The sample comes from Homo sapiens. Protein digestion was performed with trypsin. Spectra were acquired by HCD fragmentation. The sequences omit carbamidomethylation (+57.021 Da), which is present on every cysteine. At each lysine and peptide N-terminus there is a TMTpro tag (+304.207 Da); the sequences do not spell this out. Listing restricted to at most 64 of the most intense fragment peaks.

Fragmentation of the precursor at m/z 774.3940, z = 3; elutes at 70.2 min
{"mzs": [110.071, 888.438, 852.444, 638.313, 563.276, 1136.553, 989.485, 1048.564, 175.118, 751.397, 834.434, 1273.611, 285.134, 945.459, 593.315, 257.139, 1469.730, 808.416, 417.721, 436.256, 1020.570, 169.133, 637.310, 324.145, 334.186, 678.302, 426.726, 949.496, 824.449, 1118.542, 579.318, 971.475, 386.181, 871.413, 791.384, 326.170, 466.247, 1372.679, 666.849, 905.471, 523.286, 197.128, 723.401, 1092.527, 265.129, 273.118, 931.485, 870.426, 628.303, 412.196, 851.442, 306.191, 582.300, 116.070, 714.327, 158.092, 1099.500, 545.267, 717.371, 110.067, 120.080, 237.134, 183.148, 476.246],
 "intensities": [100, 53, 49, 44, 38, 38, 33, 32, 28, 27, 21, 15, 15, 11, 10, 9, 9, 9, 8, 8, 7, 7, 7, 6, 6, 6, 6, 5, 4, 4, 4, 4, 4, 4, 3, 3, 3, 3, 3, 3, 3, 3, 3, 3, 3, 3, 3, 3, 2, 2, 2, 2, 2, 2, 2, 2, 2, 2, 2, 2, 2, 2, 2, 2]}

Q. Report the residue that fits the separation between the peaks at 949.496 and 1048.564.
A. That is a gap of 99.068, so it matches valine (V) (residue mass 99.068).

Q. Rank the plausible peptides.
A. MSDLTPVHFTPLDSSVDR
Assignment confidence: secure

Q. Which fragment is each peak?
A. 175.118 = y1; 476.246 = y4; 563.276 = y5; 678.302 = y6; 791.384 = y7; 888.438 = y8; 989.485 = y9; 1136.553 = y10; 1273.611 = y11; 637.310 = y11²⁺; 1372.679 = y12; 1469.730 = y13; 436.256 = b1; 523.286 = b2; 638.313 = b3; 751.397 = b4; 852.444 = b5; 949.496 = b6; 1048.564 = b7; 593.315 = b8²⁺; 666.849 = b9²⁺; 717.371 = b10²⁺; 158.092 = y1-NH3; 273.118 = y2-NH3; 545.267 = y5-H2O; 870.426 = y8-H2O; 871.413 = y8-NH3; 971.475 = y9-H2O; 1118.542 = y10-H2O; 628.303 = y11-H2O²⁺; 834.434 = b5-H2O; 931.485 = b6-H2O; 723.401 = a4; 824.449 = a5; 1020.570 = a7; 169.133 = internal-PV-CO; 197.128 = internal-PV; 237.134 = internal-VH; 257.139 = internal-HF-CO; 285.134 = internal-HF; 326.170 = internal-PLD; 334.186 = internal-PVH; 386.181 = internal-HFT; 582.300 = internal-PVHFT; 110.071 = imm. H; 120.080 = imm. F

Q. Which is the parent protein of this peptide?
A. Nitric oxide synthase-interacting protein (NOSIP, Q9Y314), residues 194 to 211.